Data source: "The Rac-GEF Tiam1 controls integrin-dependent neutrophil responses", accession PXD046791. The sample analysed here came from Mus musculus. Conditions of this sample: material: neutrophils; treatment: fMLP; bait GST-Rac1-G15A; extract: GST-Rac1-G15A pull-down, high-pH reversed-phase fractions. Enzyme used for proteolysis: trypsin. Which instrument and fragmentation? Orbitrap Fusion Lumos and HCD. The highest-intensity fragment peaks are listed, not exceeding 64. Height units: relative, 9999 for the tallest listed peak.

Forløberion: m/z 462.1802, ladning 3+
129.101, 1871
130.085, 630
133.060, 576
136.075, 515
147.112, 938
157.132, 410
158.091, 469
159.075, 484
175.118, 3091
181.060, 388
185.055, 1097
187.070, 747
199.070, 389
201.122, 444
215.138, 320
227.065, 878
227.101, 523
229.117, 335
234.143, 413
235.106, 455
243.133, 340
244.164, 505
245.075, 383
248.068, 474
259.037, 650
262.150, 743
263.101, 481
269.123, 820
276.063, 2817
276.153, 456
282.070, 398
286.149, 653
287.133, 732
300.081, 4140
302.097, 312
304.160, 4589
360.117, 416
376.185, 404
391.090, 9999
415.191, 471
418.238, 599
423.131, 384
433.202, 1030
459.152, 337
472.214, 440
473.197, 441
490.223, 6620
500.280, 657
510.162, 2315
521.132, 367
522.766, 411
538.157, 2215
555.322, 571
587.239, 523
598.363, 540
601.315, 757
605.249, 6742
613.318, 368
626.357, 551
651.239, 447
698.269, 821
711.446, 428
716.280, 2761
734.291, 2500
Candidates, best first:
#1 DC(+57.02)DFLEDGEER, 99%
Elemental formula: C55H81N15O25S | Calculated monoisotopic mass: 1383.5249 Da | Intensity explained: 70% | Backbone bonds with an ion: 9 of 10 | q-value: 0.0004 | Protein match: Neutrophilic granule protein (Ngp, O08692) | Position in protein: 86-96 | Protein's organism: Mus musculus | Observed mass: 1383.519 Da
Peak annotations:
* 158.091 = y1-NH3
* 159.075 = internal GE-CO
* 175.118 = y1
* 187.070 = internal GE
* 215.138 = internal LE-CO
* 227.065 = internal ED-H2O
* 235.106 = internal DF-CO
* 243.133 = internal LE
* 245.075 = internal ED
* 248.068 = a2
* 263.101 = internal DF
* 276.063 = b2
* 286.149 = y2-H2O
* 287.133 = y2-NH3
* 302.097 = internal EDG
* 304.160 = y2
* 376.185 = internal DFL
* 391.090 = b3
* 415.191 = y3-H2O
* 423.131 = internal C(+57.02)DF
* 433.202 = y3
* 472.214 = y4-H2O
* 473.197 = y4-NH3
* 490.223 = y4
* 510.162 = a4
* 538.157 = b4
* 587.239 = y5-H2O
* 605.249 = y5
* 651.239 = b5
* 716.280 = y6-H2O
* 734.291 = y6